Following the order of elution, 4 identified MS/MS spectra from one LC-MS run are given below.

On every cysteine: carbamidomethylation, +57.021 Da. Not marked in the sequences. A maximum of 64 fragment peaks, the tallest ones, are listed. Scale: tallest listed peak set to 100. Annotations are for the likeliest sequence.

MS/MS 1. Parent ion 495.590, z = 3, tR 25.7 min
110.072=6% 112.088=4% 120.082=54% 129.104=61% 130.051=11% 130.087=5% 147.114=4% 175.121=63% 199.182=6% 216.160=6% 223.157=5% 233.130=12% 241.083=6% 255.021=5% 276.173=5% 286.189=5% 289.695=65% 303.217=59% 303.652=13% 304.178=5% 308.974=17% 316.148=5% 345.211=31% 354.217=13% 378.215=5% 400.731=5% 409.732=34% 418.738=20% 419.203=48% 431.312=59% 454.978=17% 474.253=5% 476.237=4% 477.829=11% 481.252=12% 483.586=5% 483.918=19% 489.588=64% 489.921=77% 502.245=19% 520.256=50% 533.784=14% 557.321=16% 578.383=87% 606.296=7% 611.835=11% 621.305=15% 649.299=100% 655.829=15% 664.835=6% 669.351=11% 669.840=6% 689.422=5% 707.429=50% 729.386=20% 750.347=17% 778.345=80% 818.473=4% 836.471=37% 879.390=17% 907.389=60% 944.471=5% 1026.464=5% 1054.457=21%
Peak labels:
- 175.121: y1
- 303.217: y2
- 431.312: y3
- 216.160: y3 2+
- 578.383: y4
- 289.695: y4 2+
- 707.429: y5
- 354.217: y5 2+
- 836.471: y6
- 418.738: y6 2+
- 533.784: y8 2+
- 664.835: y10 2+
- 304.178: b2
- 419.203: b3
- 520.256: b4
- 649.299: b5
- 778.345: b6
- 907.389: b7
- 1054.457: b8
- 655.829: b10 2+
- 286.189: y2-NH3
- 689.422: y5-H2O
- 345.211: y5-H2O 2+
- 409.732: y6-H2O 2+
- 474.253: y7-H2O 2+
- 502.245: b4-H2O
- 316.148: b5-H2O 2+
- 621.305: a5
- 750.347: a6
- 879.390: a7
- 1026.464: a8
- 489.588: parent-H2O 3+
- 489.921: parent-NH3 3+
- 276.173: internal FK
- 112.088: imm R-NH3
- 120.082: imm F
Sequences that fit:
1. RFDTEEEFKKR 0.99

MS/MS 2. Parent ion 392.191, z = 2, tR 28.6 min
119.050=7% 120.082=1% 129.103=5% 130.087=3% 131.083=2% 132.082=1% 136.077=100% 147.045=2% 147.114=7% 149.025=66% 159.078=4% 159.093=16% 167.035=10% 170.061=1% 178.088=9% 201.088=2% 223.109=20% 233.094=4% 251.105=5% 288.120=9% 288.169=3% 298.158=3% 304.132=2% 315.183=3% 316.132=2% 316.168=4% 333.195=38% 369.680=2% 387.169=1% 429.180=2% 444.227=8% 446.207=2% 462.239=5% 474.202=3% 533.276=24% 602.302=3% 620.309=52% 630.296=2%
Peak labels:
- 147.114: y1
- 333.195: y2
- 462.239: y3
- 533.276: y4
- 620.309: y5
- 251.105: b2
- 129.103: y1-H2O
- 130.087: y1-NH3
- 315.183: y2-H2O
- 316.168: y2-NH3
- 444.227: y3-H2O
- 602.302: y5-H2O
- 233.094: b2-H2O
- 304.132: b3-H2O
- 223.109: a2
- 131.083: internal SA-CO
- 159.078: internal SA
- 201.088: internal AE
- 288.120: internal SAE
- 316.132: internal EW
- 387.169: internal AEW
- 474.202: internal SAEW
- 136.077: imm Y
- 159.093: imm W
Sequences that fit:
1. YSAEWK 0.99

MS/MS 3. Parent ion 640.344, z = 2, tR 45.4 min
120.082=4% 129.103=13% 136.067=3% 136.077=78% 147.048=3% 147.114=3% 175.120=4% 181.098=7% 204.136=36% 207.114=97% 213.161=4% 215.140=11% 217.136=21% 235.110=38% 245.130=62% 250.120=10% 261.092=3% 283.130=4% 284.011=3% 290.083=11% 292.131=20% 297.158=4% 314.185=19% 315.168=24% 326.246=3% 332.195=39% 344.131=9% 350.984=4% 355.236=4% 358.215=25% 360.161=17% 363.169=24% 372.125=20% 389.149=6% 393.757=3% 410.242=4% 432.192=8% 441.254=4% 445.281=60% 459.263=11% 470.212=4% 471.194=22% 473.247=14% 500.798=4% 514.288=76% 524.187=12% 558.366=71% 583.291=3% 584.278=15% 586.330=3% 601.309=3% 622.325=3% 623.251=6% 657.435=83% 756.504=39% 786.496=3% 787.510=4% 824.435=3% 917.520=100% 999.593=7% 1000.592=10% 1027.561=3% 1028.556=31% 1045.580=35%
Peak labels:
- 147.114: y1
- 204.136: y2
- 332.195: y3
- 445.281: y4
- 558.366: y5
- 657.435: y6
- 756.504: y7
- 1045.580: y9
- 235.110: b2
- 524.187: b4
- 623.251: b5
- 129.103: y1-H2O
- 314.185: y3-H2O
- 315.168: y3-NH3
- 1028.556: y9-NH3
- 207.114: a2
- 213.161: internal VL
- 290.083: internal Q[+0.9840]C
- 326.246: internal VLL
- 355.236: internal LLQ
- 389.149: internal Q[+0.9840]CV
- 136.077: imm Y
Sequences that fit:
1. AYQ[+0.9840]CVVLLQGK 0.99

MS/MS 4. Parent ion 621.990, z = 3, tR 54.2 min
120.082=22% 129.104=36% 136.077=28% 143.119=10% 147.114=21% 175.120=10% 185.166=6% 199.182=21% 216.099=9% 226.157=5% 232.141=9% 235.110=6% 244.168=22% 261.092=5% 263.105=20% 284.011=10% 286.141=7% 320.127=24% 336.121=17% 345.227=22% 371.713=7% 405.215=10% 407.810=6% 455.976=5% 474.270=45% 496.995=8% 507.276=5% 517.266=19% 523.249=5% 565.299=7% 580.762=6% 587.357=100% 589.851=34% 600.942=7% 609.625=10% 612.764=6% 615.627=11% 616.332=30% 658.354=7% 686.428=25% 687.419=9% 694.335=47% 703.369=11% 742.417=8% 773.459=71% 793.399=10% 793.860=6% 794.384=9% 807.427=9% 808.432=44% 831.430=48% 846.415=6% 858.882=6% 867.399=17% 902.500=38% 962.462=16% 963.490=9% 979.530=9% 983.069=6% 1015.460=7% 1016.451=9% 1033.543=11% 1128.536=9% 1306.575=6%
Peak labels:
- 175.120: y1
- 232.141: y2
- 345.227: y3
- 474.270: y4
- 587.357: y5
- 686.428: y6
- 773.459: y7
- 902.500: y8
- 1033.543: y9
- 517.266: b5
- 616.332: b6
- 703.369: b7
- 831.430: b8
- 962.462: b9
- 216.099: internal SQ
- 261.092: internal MQ[+0.9840]
Sequences that fit:
1. KTESAVSQMQ[+0.9840]SVIELGR 0.90

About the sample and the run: organism=Homo sapiens. The proteins were cleaved with trypsin. Tandem mass spectra were obtained by HCD.